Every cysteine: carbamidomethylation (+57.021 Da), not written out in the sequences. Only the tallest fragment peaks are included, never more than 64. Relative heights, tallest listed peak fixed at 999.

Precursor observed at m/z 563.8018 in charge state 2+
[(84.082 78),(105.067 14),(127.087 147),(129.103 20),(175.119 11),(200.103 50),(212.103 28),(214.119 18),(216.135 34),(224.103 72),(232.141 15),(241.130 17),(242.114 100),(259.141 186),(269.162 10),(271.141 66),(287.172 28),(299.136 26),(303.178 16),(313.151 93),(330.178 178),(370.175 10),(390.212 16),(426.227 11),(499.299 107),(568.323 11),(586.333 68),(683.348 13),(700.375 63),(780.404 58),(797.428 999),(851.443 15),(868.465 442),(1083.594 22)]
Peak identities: {"y8": 797.428, "y9": 868.465, "b2": 259.141, "b3": 330.178, "y5": 499.299, "b2-17": 242.114, "b3-17": 313.151, "y6": 586.333, "b5^2+": 271.141, "y7": 700.375, "y8-17": 780.404, "PN internal": 212.103, "PNS internal": 299.136, "b2-18": 241.130, "y3": 303.178, "y8-18^2+": 390.212, "y9-17": 851.443, "y2": 232.141, "y7-17": 683.348, "y9-17^2+": 426.227, "y1": 175.119, "y6-18": 568.323, "APNS internal": 370.175}
Suggested sequence: SK(+43.01)APNSPVAGR (0.70) / (+43.01)-SKAPNSPVAGR (0.20)
Positional isomers that this scan does not fully resolve.

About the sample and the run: The sample was prepared from Enterobacter cloacae. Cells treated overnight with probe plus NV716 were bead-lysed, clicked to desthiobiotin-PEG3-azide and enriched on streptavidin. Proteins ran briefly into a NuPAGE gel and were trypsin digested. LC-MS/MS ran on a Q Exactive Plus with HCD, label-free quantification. enzyme=trypsin. Mass spectrometer used: Q Exactive Plus. Fragments with a clear isotope pattern were recalculated as singly charged ions.